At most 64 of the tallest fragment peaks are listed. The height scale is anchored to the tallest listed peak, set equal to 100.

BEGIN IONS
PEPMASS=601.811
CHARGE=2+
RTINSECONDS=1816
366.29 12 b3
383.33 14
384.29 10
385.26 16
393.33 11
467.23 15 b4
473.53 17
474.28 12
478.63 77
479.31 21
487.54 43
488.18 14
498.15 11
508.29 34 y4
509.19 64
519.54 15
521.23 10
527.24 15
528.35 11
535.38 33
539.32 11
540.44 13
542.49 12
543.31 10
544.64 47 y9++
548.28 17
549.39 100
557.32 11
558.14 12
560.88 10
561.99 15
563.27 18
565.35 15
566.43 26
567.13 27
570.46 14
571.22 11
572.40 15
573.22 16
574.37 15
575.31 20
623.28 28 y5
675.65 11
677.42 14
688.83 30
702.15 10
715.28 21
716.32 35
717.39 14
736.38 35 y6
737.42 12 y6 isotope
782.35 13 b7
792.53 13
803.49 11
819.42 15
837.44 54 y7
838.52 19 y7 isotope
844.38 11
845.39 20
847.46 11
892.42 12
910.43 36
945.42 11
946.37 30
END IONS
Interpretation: DLHTLDSHVR[Label:13C(6)15N(4)] - 99%
Matched intensity: 20%; Bonds covered: 6 of 9; Neutral mass: 1201.607 Da; Residues whose order the peaks leave open: L2-H3, H8-R10

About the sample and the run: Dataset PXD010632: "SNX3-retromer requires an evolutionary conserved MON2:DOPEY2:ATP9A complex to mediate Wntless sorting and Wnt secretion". Taxon: Homo sapiens. Recorded for this sample: strain: RPE-1; material: cell lysate; extract: GFP nanotrap immunoprecipitation; silac channels: GFP (light), GFP-SNX3 (medium), GFP-SNX12 (heavy). Peptides were produced with trypsin as the protease. Note that the data were acquired on LTQ Orbitrap Velos with CID fragmentation. Fragment tolerance: 0.5 m/z.